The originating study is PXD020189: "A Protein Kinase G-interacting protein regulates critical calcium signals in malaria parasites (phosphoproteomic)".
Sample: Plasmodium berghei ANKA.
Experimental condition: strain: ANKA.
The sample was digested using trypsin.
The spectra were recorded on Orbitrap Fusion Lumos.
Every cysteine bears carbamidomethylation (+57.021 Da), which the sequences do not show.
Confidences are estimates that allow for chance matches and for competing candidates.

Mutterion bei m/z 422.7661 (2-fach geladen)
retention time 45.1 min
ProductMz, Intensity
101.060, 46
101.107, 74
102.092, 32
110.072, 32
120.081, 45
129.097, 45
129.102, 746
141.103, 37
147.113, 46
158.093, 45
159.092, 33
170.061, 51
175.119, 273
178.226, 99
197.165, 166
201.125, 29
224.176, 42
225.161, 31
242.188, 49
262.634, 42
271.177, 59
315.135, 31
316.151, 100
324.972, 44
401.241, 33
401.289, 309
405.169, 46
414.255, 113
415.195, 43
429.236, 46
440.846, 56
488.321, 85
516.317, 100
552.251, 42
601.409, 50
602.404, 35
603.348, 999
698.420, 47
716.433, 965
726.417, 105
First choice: KLSDLLR
Estimated confidence: 99%
Modified residues: none | Molecular formula: C37H69N11O11 | Calculated mass: 843.5178 Da | Intensity explained: 62% | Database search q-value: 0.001 | Source protein: Eukaryotic translation initiation factor 3 subunit A (PBANKA_1428700, A0A509AUK4) | Position in protein: 196-202 | Species: Plasmodium berghei | Order not shown by the fragments: none
Peaks accounted for: 101.107 a_1, 158.093 y_1-NH3, 175.119 y_1, 201.125 LS internal, 224.176 b_2-H2O, 225.161 b_2-NH3, 242.188 b_2, 271.177 y_2-NH3, 316.151 LSD internal, 401.289 y_3, 414.255 parent-NH3++, 429.236 LSDL internal, 516.317 y_4, 603.348 y_5, 698.420 y_6-H2O, 716.433 y_6